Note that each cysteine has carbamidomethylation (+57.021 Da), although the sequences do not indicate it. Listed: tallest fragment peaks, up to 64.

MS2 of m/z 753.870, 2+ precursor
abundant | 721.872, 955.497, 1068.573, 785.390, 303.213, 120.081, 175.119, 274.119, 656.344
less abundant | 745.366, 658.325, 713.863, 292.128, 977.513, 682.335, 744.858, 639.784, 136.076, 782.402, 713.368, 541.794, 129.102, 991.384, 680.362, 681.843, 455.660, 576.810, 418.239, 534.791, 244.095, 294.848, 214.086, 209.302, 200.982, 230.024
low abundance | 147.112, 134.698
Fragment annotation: F immonium (120.08), y1-H2O (129.10), y1 (147.11), b3-H2O (274.12), b3 (292.13), y2 (303.21), y3 (418.24), y9++ (534.79), y5 (656.34), y11++ (681.84), prec-CH4SO++ (721.87), prec-H2O++ (744.86), prec-H2O++ 13C (745.37), y6 (785.39), y8 (955.50), y9 (1068.57)
Call: GSFM(ox)LGLETHDRK - 99%
Mods: oxidation on M4
Molecular formula: C64H103N19O21S
Calculated mass: 1505.7297 Da
Explained intensity: 70%
Bonds covered: 9 of 12
From protein: COP9 signalosome complex subunit 5 (COPS5, Q92905)
Organism: Homo sapiens
Order not fixed by the main ion series: G1-S2, G6-L7, T9-H10

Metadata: Derived from Homo sapiens. Conditions of this sample: run type: fraction series; strain: HEK293; material: cells; fraction: 16. The proteins had been digested by trypsin. MS/MS fragmentation: HCD.